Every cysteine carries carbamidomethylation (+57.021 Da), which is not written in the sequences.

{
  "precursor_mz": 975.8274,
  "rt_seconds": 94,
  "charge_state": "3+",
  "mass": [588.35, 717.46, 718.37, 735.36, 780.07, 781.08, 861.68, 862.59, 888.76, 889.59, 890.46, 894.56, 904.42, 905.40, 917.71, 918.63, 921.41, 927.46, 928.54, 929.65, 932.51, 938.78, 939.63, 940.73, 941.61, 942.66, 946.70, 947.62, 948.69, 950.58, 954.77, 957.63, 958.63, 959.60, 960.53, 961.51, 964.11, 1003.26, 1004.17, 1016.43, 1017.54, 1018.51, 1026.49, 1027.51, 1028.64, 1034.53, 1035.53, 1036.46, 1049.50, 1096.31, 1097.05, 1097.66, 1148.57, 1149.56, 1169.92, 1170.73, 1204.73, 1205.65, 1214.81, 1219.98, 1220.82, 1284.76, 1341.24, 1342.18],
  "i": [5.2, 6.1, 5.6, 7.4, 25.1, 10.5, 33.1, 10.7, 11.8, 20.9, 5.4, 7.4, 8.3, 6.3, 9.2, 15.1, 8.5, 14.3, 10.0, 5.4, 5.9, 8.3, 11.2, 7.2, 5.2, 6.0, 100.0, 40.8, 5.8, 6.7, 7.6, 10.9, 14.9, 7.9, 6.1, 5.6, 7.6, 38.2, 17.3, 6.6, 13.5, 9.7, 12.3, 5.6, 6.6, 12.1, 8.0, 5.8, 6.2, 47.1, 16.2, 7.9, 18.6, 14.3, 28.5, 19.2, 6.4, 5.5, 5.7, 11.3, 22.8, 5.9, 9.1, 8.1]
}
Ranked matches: {"IMNQTFWIGIYPGLTTEHLDYVVSK": "highly likely"}
Elemental formula: C137H205N31O38S
Calculated mass: 2924.4783 Da
Precursor error: -6.1 ppm
Matched intensity: 45%
Bond coverage: 8 of 24
Precursor neutral mass: 2924.460 Da
Residues whose order the peaks leave open: I1-M2, N3-Q4, G9-I10, P12-K25
Labelled peaks:
588.35 b5
735.36 b6
780.07 y14 2+
861.68 y15 2+
904.42 b7-NH3
921.41 b7
946.70 y17 2+
1003.26 y18 2+
1016.43 b8-H2O
1017.54 b8-NH3
1018.51 b8-NH3 13C
1034.53 b8
1035.53 b8 13C
1096.31 y19 2+
1169.92 y20 2+
1204.73 b10
1205.65 b10 13C
1219.98 y21 2+
1341.24 y23 2+

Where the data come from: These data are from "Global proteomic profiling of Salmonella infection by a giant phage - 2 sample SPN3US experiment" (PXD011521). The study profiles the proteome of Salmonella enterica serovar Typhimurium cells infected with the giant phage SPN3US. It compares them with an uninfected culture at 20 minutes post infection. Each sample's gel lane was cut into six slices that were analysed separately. Enzyme used for proteolysis: trypsin. MS/MS acquired on LTQ Orbitrap Velos. Low-resolution MS/MS; allow 0.5 m/z on fragment masses.